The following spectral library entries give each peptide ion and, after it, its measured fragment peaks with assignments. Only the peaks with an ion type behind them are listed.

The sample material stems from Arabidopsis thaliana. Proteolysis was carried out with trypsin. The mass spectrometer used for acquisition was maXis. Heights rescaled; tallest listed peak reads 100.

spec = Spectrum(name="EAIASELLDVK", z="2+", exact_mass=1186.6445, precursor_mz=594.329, data={
    246.1802: (29, "y2"),
    361.2068: (25, "y3"),
    474.2859: (13, "y4"),
    587.3745: (20, "y5"),
    716.4117: (16, "y6"),
    803.4483: (100, "y7"),
    874.4844: (68, "y8")
})
Match probability: 99%